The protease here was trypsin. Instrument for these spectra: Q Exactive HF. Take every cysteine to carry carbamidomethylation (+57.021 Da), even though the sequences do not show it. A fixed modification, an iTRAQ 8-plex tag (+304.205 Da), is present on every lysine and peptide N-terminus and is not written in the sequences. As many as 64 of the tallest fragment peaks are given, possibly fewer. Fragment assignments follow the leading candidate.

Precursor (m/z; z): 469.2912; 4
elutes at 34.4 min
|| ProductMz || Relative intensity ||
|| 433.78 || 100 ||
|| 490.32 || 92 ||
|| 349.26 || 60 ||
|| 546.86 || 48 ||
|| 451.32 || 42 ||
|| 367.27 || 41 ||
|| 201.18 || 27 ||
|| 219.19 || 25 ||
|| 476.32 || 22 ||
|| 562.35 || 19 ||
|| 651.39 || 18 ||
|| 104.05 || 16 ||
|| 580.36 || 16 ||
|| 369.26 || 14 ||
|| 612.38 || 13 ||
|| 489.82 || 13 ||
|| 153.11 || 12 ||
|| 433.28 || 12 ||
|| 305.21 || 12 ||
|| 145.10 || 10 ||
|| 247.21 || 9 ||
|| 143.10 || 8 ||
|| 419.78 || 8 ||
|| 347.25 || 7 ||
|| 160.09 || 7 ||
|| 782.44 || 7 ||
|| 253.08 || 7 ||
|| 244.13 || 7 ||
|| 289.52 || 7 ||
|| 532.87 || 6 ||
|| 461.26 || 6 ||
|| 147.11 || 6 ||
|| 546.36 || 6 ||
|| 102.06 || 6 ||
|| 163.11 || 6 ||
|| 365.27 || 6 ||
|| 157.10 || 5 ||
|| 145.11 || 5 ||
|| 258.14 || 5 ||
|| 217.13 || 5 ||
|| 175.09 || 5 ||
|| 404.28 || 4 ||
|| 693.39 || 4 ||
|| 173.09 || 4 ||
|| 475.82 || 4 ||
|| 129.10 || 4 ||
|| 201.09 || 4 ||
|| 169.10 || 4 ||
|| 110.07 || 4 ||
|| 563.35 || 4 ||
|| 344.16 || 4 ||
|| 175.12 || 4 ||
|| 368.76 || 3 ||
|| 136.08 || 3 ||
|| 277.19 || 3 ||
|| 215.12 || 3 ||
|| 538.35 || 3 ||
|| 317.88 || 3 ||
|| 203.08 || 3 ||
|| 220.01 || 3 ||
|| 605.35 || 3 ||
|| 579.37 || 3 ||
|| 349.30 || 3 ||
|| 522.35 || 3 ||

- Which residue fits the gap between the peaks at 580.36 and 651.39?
  The residue matching the gap of 71.03 is alanine (A), residue mass 71.04.

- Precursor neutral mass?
  1873.136 Da, i.e. (m/z − 1.00728) × 4.

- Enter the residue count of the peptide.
  It contains 8 residues.

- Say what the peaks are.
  [(451.32, "y1+"), (580.36, "y2+"), (651.39, "y3+"), (782.44, "y4+"), (369.26, "b1++"), (433.78, "b2++"), (490.32, "b3++"), (546.86, "b4++"), (612.38, "b5++"), (562.35, "y2-H2O+"), (538.35, "b4-NH3++"), (173.09, "internal AE-CO"), (175.09, "internal MA-CO"), (201.09, "internal AE"), (203.08, "internal MA"), (102.06, "immonium E"), (104.05, "immonium M"), (305.21, "cleaved tag")]

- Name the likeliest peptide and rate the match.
  KEIIMAEK (almost certain, 99%)

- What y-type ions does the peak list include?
  y1, y2, y3 and y4.